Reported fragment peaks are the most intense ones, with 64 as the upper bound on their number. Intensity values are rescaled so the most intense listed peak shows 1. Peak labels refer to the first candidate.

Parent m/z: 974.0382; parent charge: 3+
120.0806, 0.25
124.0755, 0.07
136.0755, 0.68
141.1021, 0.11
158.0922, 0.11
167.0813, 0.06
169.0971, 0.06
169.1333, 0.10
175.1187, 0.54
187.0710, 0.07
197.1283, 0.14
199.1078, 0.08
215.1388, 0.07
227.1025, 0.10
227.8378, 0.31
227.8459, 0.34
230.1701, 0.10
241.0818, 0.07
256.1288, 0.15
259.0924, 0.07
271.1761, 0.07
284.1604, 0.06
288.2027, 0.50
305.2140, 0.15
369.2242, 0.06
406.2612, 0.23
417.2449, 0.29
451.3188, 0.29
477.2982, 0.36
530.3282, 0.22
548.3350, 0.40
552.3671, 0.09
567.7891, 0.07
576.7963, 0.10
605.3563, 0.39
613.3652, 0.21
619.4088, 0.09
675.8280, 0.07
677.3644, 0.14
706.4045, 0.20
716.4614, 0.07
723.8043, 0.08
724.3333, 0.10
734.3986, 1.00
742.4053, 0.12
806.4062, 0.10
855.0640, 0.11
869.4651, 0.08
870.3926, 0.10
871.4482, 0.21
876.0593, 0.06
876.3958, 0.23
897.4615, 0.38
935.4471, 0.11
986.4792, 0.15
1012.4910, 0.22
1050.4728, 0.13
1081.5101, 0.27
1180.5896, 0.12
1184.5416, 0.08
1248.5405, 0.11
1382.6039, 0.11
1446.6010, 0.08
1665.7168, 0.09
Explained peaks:
175.1187 y1
288.2027 y2
417.2449 y3
530.3282 y4
677.3644 y5
806.4062 y6
935.4471 y7
1050.4728 y8
406.2612 b1
477.2982 b2
548.3350 b3
605.3563 b4
734.3986 b5
897.4615 b6
1012.4910 b7
158.0922 y1-NH3
271.1761 y2-NH3
613.3652 y5-CH4SO
742.4053 y6-CH4SO
871.4482 y7-CH4SO
986.4792 y8-CH4SO
1248.5405 y10-H3PO4
1081.5101 b8-H3PO4
706.4045 a5
869.4651 a6
187.0710 GE internal
241.0818 EE-H2O internal
259.0924 EE internal
136.0755 immonium Y
305.2140 tag ion
Peptide: [TMTpro]-TAAGEYDS[Phospho]VS[Phospho]ES[Phospho]EDEEM[Oxidation]LEIR
Assignment confidence: 0.98
Modified residues: a TMTpro tag on the N-terminus, phosphorylation on S8, phosphorylation on S10, phosphorylation on S12 and oxidation on M17 | Elemental formula: C104[13C]7H178N25[15N]2O56P3S | Calculated mass: 2919.1020 Da | Matched intensity: 65% | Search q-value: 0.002 | Protein's organism: Homo sapiens | Precursor neutral mass: 2919.093 Da

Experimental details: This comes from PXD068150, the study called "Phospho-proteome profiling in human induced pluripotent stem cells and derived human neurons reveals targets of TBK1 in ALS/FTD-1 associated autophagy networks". Species of origin: Homo sapiens. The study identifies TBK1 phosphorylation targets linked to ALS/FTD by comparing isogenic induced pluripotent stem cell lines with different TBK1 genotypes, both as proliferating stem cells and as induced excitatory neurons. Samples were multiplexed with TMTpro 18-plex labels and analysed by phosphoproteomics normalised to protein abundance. The digestion used trypsin. Fragment ions were generated by HCD.